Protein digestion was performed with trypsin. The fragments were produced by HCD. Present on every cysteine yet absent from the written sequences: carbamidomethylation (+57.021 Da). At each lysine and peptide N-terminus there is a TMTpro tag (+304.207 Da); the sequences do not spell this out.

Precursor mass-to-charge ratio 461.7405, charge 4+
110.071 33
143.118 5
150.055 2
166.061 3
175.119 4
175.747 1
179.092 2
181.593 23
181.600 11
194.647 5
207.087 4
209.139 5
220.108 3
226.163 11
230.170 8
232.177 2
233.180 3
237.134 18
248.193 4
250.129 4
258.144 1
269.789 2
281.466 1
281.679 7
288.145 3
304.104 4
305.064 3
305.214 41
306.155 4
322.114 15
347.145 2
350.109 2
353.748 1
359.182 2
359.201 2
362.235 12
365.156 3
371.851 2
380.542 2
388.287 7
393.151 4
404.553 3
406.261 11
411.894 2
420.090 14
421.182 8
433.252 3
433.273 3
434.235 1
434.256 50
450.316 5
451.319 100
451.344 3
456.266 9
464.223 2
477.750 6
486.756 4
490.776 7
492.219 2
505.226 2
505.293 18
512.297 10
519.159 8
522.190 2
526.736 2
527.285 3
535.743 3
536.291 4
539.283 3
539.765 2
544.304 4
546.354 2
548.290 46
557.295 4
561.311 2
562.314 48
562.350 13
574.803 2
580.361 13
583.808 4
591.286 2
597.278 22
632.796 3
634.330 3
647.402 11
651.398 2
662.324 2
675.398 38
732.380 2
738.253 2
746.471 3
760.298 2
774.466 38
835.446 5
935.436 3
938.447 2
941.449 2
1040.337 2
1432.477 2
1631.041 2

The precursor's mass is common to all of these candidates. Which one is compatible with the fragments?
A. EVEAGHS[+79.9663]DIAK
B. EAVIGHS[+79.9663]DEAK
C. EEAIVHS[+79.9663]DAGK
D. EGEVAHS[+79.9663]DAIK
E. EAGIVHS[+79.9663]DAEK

E fits best.

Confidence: very strong, 99%
Ions assigned: 110.07 is imm(H) | 209.14 is internal VH-CO | 226.16 is y1^2 | 237.13 is internal VH | 281.68 is y2-H2O^2 | 305.06 is internal HS[+79.9663] | 305.21 is intact tag | 406.26 is a1 | 420.09 is internal HS[+79.9663]D | 434.26 is b1 | 451.32 is y1 | 456.27 is b6^2 | 486.76 is y6-H3PO4^2 | 490.78 is b7-H3PO4^2 | 505.29 is b2 | 519.16 is internal VHS[+79.9663]D | 526.74 is y6-H2O^2 | 535.74 is y6^2 | 536.29 is y7-H3PO4^2 | 539.77 is b7^2 | 544.30 is b3-H2O | 548.29 is b8-H3PO4^2 | 562.31 is b3 | 562.35 is y2-H2O | 580.36 is y2 | 583.81 is b9-H3PO4^2 | 597.28 is b8^2 | 632.80 is b9^2 | 647.40 is a4 | 651.40 is y3 | 675.40 is b4 | 746.47 is a5 | 774.47 is b5 | 835.45 is y5-H3PO4